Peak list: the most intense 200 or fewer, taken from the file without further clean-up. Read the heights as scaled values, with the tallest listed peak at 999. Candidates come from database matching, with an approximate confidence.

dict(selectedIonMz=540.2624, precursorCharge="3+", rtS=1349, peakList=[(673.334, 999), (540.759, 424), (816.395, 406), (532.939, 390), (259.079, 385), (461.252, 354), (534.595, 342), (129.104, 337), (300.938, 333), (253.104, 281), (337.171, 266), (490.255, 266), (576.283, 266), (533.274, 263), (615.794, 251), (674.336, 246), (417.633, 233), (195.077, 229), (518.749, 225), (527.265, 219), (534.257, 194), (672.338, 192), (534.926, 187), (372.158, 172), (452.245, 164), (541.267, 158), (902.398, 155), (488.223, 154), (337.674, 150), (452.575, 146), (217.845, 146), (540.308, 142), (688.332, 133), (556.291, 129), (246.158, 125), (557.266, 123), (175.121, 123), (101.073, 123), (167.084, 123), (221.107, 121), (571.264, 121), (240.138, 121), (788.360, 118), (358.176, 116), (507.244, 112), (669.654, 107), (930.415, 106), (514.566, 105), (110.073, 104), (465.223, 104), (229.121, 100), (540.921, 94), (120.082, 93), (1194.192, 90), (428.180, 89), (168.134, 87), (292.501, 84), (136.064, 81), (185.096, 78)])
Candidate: QM[Oxidation]LAEKNDPDSQAR (near certain)
PTMs: oxidation on M2
Molecular formula: C64H107N21O26S
Explained intensity: 44%
Bonds covered: 9 of 13
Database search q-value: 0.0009
Measured neutral mass: 1617.765 Da
Residues whose order the peaks leave open: Q1-M2, A4-K6, S11-Q12
Fragment matches: 175.121: y1, 246.158: y2, 461.252: y4, 576.283: y5, 673.334: y6, 337.171: y6²⁺, 788.360: y7, 902.398: y8, 615.794: y11²⁺, 672.338: y12²⁺, 507.244: y9-NH3²⁺, 259.079: b2-NH3, 372.158: b3-NH3, 571.264: b5-H2O, 101.073: a1, 534.257: parent-H2O³⁺, 358.176: int. KND, 428.180: int. PDSQ, 337.674: y6²⁺ isotope, 534.595: parent-H2O³⁺ isotope, 534.926: parent-H2O³⁺ 2nd isotope, 674.336: y6 isotope

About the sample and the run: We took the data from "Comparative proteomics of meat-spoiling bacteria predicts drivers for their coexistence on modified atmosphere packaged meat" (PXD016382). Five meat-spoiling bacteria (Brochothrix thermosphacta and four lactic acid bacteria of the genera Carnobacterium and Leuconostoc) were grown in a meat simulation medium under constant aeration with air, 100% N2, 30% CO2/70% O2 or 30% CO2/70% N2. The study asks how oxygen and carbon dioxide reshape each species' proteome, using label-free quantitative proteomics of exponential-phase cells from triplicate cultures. Conditions of this sample: material: bacterial cells; medium: meat simulation medium; time: exponential growth phase. Digest: trypsin. Measured on Q Exactive HF-X (HCD).